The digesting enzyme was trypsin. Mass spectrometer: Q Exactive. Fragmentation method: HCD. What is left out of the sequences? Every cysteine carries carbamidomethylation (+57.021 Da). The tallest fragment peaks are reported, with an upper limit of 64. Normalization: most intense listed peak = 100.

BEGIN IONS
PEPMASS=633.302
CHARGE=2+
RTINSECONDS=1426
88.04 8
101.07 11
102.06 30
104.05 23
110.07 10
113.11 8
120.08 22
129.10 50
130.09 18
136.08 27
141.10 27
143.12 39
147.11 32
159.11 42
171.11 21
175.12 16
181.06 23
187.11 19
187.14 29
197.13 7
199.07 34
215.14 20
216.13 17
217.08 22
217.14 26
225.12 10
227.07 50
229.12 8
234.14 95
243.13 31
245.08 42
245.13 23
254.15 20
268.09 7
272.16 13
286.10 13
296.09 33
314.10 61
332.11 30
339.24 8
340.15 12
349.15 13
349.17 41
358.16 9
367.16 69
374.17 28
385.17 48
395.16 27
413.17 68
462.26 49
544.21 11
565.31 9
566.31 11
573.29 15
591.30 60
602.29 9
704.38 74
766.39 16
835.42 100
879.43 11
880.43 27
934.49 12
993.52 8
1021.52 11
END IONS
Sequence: EDSVMLELDSK, probability 0.99
Modifications: none | Molecular formula: C52H88N12O22S | Theoretical neutral mass: 1264.5857 Da | Intensity explained: 65% | Backbone bonds with an ion: 9 of 10 | Measured neutral mass: 1264.589 Da | Residues the ladder does not order: E1-D2
Interpreted peaks:
835.42  y7
234.14  y2
704.38  y6
413.17  b4-H2O
314.10  b3-H2O
591.30  y5
129.10  y1-H2O
227.07  b2-H2O
462.26  y4
159.11  internal SV-CO
245.08  b2
349.17  y3
147.11  y1
243.13  internal LE
102.06  a1
332.11  b3
374.17  internal MLE
217.14  internal ML-CO
104.05  imm. M
245.13  internal ML
217.08  a2
215.14  internal LE-CO
187.11  internal SV
130.09  y1-NH3
216.13  y2-H2O
573.29  y5-H2O
934.49  y8
340.15  internal ELD-H2O
544.21  b5-H2O
1021.52  y9
225.12  internal LE-H2O
358.16  internal ELD
88.04  imm. D
229.12  internal LD